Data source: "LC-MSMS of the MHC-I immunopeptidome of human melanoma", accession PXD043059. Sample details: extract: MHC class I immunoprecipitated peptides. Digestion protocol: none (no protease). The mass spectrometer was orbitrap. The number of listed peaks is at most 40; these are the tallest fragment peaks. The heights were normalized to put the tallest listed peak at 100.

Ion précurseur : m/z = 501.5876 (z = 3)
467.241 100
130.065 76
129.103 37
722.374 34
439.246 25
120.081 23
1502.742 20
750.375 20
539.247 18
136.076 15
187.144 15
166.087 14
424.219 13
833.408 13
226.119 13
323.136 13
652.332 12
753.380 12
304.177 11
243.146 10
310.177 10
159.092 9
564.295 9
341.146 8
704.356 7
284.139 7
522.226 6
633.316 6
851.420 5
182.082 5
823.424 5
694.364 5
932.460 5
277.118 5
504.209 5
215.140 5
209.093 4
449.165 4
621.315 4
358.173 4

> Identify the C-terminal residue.
The residue is tyrosine (Y).

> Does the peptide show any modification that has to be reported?
No modifications to list.

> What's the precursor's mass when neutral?
1501.741 Da, obtained as 3 × (m/z − 1.00728).

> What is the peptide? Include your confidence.
RFYPWTIDNKY - 99%

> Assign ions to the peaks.
- imm(F), 120.081
- imm(Y), 136.076
- imm(W), 159.092
- y1, 182.082
- internal TI-CO, 187.144
- internal TI, 215.140
- internal NK, 243.146
- internal PW, 284.139
- b2, 304.177
- y2, 310.177
- internal DNK, 358.173
- y3, 424.219
- a3, 439.246
- b3, 467.241
- y4-NH3, 522.226
- y4, 539.247
- b4, 564.295
- y5, 652.332
- a5, 722.374
- b5, 750.375
- y6, 753.380
- a6, 823.424
- b6-H2O, 833.408
- b6, 851.420
- parent, 1502.742

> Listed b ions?
b2, b3, b4, b5 and b6.

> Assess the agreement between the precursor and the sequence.
The calculated m/z equals 501.5857; accordingly, the error equals +3.7 ppm.